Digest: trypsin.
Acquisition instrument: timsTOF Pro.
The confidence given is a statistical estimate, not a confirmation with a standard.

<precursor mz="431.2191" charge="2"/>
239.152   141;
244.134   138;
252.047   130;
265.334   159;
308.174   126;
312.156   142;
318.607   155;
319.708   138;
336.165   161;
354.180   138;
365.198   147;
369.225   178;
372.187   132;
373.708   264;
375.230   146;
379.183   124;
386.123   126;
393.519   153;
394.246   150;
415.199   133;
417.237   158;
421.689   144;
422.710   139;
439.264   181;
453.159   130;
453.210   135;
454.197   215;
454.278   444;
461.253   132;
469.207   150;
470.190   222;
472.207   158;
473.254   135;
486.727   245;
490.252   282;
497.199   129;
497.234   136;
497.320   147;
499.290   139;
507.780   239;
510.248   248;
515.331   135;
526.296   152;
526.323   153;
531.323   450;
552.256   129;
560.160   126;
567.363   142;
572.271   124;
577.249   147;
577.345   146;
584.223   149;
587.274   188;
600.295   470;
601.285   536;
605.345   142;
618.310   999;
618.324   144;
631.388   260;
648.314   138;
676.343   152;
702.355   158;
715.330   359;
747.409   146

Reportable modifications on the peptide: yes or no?
No.

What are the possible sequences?
DKQDIDK - 0.99

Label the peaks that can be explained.
354.180 [b3-H2O], 365.198 [y6-NH3(2+)], 372.187 [b3], 373.708 [y6(2+)], 375.230 [y3], 422.710 [precursor-NH3(2+)], 469.207 [b4-H2O], 470.190 [b4-NH3], 472.207 [internal QDID], 490.252 [y4], 600.295 [b5], 601.285 [y5-NH3], 618.310 [y5], 715.330 [b6]

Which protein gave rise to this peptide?
Septin-5 (SEPTIN5, Q99719), residues 16 to 22.